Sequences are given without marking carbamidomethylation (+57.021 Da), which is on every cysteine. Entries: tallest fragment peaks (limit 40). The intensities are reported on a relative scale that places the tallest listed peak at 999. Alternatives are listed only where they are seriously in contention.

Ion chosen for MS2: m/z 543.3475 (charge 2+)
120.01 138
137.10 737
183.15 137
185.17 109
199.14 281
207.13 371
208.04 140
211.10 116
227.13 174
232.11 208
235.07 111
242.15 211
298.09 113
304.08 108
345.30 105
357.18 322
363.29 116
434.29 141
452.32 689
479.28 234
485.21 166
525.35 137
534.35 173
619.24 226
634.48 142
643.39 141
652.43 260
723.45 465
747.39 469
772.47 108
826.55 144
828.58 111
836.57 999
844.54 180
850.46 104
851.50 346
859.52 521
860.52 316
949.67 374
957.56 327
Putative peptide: K(+8)LLAAEPLSK(+8)
Match probability: 0.99
Formula: C37[13C]12H88N8[15N]4O14; Precursor error: -2.1 ppm; Bonds covered: 6 of 9; Source protein: Procollagen galactosyltransferase 1 (COLGALT1, Q8NBJ5); Order not shown by the fragments: A5-E6, P7-L8, S9-K10
Identified fragments:
- 836.57: y8
- 137.10: y1-H2O
- 452.32: y4
- 723.45: y7
- 949.67: y9
- 652.43: y6
- 242.15: y2
- 844.54: b8
- 534.35: prec-H2O^2+
- 826.55: b8-H2O
- 634.48: b6
- 434.29: b4 or y4-H2O
- 363.29: b3
- 345.30: b3-H2O

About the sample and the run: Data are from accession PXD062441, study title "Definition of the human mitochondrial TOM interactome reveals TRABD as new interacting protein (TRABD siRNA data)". Derived from Homo sapiens. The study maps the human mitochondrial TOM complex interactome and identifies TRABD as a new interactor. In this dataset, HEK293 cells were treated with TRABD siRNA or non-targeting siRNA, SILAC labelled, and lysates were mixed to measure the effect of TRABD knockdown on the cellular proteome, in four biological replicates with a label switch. The sample was digested using trypsin. Spectra were acquired by HCD fragmentation; the instrument was Orbitrap Ascend. Fragments were measured at unit resolution, so match them within 0.5 m/z.